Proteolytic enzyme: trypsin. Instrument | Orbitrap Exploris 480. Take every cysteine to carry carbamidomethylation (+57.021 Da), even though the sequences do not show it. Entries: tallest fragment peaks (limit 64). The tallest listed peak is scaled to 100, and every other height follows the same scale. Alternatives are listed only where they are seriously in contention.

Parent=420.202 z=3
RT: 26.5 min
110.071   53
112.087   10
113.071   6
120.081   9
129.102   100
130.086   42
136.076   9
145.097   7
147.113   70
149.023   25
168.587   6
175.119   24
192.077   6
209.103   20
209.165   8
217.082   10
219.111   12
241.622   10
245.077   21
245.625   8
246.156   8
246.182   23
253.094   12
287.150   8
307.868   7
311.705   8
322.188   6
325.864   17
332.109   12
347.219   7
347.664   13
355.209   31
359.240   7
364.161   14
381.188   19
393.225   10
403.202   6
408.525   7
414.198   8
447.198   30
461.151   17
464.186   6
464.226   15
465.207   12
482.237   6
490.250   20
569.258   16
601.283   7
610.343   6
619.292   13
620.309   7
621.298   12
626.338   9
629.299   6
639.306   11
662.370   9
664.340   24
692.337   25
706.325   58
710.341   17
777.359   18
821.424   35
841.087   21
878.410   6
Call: KDHTASEDEVK - confident, 99%
Modifications: none
Formula: C51H83N15O22
Calculated mass: 1257.5837 Da
Backbone bonds with an ion: 7 of 10
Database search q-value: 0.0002
Observed mass: 1257.584 Da
Residues whose order the peaks leave open: K1-H3, D8-E9
Identified fragments: 147.11 = y1+, 246.18 = y2+, 490.25 = y4+, 245.63 = y4++, 619.29 = y5+, 706.33 = y6+, 777.36 = y7+, 878.41 = y8+, 381.19 = b3+, 482.24 = b4+, 241.62 = b4++, 129.10 = y1-H2O+, 130.09 = y1-NH3+, 601.28 = y5-H2O+, 364.16 = b3-NH3+, 464.23 = b4-H2O+, 465.21 = b4-NH3+, 414.20 = parent-H2O+++, 332.11 = internal SED, 461.15 = internal SEDE, 110.07 = immonium H